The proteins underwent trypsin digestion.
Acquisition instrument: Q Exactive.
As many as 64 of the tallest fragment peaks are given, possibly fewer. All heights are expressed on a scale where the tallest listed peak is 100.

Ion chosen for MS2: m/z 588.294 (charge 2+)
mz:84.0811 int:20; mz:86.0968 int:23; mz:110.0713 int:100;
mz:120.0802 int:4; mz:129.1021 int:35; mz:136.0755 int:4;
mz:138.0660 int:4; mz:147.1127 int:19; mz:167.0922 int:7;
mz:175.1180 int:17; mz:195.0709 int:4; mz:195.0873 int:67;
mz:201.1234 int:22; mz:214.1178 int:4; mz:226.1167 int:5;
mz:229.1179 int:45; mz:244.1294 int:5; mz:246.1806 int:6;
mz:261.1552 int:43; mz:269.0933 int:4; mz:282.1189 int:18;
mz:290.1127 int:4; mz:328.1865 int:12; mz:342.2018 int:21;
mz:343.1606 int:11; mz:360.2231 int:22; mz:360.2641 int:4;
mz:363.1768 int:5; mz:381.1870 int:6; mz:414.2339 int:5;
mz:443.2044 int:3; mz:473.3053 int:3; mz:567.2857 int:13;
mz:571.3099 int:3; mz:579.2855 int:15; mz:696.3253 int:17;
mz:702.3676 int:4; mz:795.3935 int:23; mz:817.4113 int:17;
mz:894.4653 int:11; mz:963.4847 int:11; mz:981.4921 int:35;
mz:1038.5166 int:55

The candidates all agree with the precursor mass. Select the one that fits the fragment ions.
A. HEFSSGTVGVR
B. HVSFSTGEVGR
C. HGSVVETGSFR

The peptide is HGSVVETGSFR (C).

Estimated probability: 99%
Peak assignments: immonium H (110.0713), b_2 (195.0873), y_10 (1038.5166), internal-VE (229.1179), y_9 (981.4921), y_7 (795.3935), internal-VE-CO (201.1234), b_3 (282.1189), y_1 (175.1180), y_6 (696.3253), parent-H2O^2+ (579.2855), y_5 (567.2857), internal-VVE (328.1865), y_9-H2O (963.4847), y_8 (894.4653), a_2 (167.0922), b_4 (381.1870), internal-GSV-H2O (226.1167), b_4-H2O (363.1768), internal-GSV (244.1294), immonium F (120.0802)